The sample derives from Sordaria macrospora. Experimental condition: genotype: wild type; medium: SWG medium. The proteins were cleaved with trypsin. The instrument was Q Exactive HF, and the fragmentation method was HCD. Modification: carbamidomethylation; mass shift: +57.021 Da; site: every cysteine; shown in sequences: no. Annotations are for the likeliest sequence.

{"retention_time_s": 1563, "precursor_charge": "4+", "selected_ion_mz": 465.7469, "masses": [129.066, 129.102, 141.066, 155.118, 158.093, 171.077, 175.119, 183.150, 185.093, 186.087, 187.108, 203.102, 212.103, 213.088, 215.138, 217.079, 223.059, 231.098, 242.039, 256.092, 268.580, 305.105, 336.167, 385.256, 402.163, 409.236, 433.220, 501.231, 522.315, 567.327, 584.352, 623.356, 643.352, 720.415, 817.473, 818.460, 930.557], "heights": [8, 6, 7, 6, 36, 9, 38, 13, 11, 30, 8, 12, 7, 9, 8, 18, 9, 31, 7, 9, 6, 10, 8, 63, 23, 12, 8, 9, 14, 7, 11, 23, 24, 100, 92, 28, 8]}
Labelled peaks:
y_1 +R 175.12
y_3 +PI 385.26
y_4 +H 522.32
y_5 +T 623.36
y_6 +P 720.42
y_7 +P 817.47
y_7²⁺ 409.24
y_8 +L 930.56
b_2 +NA 186.09
b_4 +TD 402.16
b_5 +V 501.23
a_2 158.09
TE-CO internal 203.10
TE-H2O internal 213.09
TE internal 231.10
PTH internal 336.17
PPTH internal 433.22
PPTHPI internal 643.35
Matches:
* NATDVAQTELPPTHPIR (99%)
Molecular formula: C80H130N24O27
Theoretical neutral mass: 1858.9537 Da
Precursor mass error: +2.6 ppm
Bond coverage: 10 of 16
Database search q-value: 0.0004
Taxon: Sordaria macrospora
Residues whose order the peaks leave open: N1-A2, T3-D4, A6-E9, P15-I16